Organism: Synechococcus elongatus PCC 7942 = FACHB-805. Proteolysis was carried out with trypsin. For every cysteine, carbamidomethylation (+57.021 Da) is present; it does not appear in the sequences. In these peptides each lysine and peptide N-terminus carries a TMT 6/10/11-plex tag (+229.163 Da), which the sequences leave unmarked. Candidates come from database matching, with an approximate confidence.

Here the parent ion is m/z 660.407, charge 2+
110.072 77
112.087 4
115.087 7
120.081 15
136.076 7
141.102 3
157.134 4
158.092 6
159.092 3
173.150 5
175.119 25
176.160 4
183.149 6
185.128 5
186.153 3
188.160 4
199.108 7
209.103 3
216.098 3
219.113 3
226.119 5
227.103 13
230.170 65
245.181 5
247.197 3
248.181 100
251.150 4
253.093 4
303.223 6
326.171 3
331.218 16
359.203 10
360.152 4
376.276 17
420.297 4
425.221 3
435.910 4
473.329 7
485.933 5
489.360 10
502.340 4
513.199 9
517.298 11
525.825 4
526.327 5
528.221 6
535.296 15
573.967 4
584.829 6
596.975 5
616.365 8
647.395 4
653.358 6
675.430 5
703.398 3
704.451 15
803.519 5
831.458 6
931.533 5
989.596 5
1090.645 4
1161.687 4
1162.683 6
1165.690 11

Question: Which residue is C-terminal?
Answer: K, lysine.

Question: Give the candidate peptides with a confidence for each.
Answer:
* TWVSQLK (99%)

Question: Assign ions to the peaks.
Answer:
  230.170 whole tag
  376.276 y(1)
  331.218 b(1)
  704.451 y(4)
  517.298 b(2)
  489.360 y(2)
  616.365 b(3)
  831.458 b(5)
  303.223 a(1)
  989.596 y(6)
  803.519 y(5)
  159.092 immonium W
  703.398 b(4)

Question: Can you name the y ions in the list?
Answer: y1, y2, y4, y5 and y6.

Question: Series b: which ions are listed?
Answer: b1, b2, b3, b4 and b5.